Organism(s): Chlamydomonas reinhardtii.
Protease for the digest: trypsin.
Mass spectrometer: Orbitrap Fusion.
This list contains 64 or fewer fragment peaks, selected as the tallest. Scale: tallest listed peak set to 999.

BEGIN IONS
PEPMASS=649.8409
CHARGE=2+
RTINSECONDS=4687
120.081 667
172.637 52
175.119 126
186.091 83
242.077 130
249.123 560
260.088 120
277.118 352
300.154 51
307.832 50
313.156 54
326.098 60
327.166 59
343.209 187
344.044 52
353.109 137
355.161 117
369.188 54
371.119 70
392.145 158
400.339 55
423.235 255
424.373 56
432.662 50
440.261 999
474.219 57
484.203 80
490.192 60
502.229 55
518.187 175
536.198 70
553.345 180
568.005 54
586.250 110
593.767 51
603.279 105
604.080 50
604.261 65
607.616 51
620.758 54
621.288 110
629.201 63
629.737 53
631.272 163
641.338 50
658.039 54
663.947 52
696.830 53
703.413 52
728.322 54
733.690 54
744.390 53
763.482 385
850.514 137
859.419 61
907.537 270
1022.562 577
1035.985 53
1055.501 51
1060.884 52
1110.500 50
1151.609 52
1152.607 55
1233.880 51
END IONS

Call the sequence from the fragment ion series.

With m/z 649.8409 and charge 2+, the precursor has a neutral mass of 1297.667 Da.

Reading the y ions from the C-terminus, with water plus a proton (19.018) as the start:
y1 175.119: +156.101 = R
y3 343.209: +168.090 = a gap, perhaps A + P
y4 440.261: +97.052 = P
y5 553.345: +113.084 = L/I
y7 763.482: +210.137 = a gap, perhaps L/I + P
y8 850.514: +87.032 = S
y9 907.537: +57.023 = G
y10 1022.562: +115.025 = D
y11 1151.609: +129.047 = E
The whole peptide (MH+) lies 147.07 above the last y ion, matching F

b series, read from the N-terminus, starting from a proton (1.007):
b2 277.118: +276.111 = a gap, perhaps E + F
b3 392.145: +115.027 = D
b5 536.198: +144.053 = a gap, perhaps G + S
b(n) 859.419: +323.221 = an unassigned stretch

That gives FEDGS{210.137}LP{168.090}R; these steps do not settle the rest. L = Leu or Ile.

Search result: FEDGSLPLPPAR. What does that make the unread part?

210.137 = LP (calculated 210.137)
168.090 = PA (calculated 168.090)
Total: 1297.667 Da calculated, 1297.667 Da from the precursor.

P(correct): 99%
Peak labels: 440.261 y4+ | 120.081 F immonium | 1022.562 y10+ | 249.123 a2+ | 763.482 y7+ | 277.118 b2+ | 907.537 y9+ | 423.235 y4-NH3+ | 343.209 y3+ | 553.345 y5+ | 518.187 b5-H2O+ | 631.272 b6-H2O+ | 392.145 b3+ | 850.514 y8+ | 242.077 int DGS-H2O | 175.119 y1+ | 260.088 int DGS | 536.198 b5+ | 859.419 b8+ | 1152.607 y11+ 13C | 728.322 b7-H2O+ | 1151.609 y11+